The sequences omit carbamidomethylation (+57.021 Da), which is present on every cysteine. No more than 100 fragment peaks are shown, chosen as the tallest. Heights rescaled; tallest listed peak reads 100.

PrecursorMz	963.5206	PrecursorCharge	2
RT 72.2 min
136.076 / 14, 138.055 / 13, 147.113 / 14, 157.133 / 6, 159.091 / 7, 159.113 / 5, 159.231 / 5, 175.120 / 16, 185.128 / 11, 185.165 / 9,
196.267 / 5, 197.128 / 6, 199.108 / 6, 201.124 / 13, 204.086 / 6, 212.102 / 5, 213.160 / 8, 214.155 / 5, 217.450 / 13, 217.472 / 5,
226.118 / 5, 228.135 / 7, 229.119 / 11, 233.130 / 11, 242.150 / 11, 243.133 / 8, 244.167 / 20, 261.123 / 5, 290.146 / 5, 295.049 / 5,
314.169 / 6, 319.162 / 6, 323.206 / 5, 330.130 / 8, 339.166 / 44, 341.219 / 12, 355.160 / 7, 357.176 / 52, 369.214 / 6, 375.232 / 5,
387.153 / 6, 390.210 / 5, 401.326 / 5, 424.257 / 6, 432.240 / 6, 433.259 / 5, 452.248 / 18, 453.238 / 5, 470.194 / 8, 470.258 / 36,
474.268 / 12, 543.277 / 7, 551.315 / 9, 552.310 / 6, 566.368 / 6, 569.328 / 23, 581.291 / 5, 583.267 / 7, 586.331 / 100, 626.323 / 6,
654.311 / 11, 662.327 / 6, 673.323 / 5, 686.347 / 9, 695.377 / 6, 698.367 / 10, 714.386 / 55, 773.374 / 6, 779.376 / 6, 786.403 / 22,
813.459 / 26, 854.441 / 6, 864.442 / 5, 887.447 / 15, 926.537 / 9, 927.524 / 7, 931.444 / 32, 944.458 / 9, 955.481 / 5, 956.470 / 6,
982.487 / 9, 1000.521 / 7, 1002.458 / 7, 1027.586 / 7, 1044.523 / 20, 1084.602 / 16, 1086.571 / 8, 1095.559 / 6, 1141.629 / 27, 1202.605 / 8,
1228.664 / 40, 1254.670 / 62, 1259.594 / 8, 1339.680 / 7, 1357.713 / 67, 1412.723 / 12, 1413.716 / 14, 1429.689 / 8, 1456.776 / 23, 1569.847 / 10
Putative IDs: none found

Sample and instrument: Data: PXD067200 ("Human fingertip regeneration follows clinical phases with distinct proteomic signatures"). The sample under study is from Homo sapiens. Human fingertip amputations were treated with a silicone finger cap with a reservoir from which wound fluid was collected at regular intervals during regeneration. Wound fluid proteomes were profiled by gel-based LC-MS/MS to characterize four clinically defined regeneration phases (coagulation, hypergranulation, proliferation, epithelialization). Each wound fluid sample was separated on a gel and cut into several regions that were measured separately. Recorded for this sample: material: wound fluid; clinical group: fingertip amputation wound; treatment: silicone finger cap. Digestion of the proteins employed trypsin. The spectra were recorded on Q Exactive HF.